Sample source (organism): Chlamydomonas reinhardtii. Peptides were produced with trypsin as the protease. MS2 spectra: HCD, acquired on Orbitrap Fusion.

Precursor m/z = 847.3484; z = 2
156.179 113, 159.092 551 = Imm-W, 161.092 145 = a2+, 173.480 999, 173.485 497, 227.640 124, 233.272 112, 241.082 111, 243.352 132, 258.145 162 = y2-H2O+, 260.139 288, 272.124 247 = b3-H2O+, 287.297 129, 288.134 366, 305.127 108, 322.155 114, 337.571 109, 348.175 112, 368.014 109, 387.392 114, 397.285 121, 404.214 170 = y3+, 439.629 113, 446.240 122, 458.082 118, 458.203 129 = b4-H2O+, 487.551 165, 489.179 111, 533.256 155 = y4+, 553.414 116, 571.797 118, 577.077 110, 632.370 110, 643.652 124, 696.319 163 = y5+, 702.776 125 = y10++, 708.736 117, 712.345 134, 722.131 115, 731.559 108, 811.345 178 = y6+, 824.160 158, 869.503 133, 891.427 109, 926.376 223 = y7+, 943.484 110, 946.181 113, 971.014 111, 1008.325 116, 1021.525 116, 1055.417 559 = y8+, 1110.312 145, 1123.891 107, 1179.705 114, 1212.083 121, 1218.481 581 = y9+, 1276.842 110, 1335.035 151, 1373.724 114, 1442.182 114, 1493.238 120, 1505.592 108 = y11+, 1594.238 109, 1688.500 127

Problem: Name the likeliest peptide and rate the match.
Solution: TSTWYEDDYEQEK
Reliability: firm

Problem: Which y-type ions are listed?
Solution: y3, y4, y5, y6, y7, y8, y9, y10 and y11.

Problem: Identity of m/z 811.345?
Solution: Identity of m/z 811.345: y6+ - the last 6 residues (DYEQEK), charge 1+.